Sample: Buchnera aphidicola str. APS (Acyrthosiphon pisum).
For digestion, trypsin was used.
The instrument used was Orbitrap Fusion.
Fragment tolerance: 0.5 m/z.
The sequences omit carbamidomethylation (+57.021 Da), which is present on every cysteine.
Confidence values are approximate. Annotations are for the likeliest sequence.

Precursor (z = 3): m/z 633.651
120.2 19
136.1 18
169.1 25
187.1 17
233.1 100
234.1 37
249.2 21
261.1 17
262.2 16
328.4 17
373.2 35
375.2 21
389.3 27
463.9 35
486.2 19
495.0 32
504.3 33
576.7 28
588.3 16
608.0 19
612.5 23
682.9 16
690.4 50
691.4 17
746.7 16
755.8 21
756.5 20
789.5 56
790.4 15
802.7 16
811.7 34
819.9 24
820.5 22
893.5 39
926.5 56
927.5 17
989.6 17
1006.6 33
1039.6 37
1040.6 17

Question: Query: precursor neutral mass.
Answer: 1897.931 Da, where the mass equals 3 times (m/z − 1.00728).

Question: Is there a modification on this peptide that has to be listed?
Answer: Yes, specifically oxidation on M1.

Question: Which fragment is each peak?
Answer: y(5) 504.3, y(7) 690.4, y(8) 789.5, y(9) 926.5, y(9)(2+) 463.9, y(10) 1039.6, y(11)(2+) 576.7, y(15)(2+) 819.9, b(2) 261.1, b(3) 389.3, y(4)-NH3 373.2, y(5)-H2O 486.2, a(2) 233.1, y(14)(2+) or b(13)(2+) 755.8, y(8) isotope 790.4, y(9) isotope 927.5, y(10) isotope 1040.6

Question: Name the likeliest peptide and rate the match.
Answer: M[+15.9949]IQEQTILHVADNSGAR
Estimated confidence: 0.99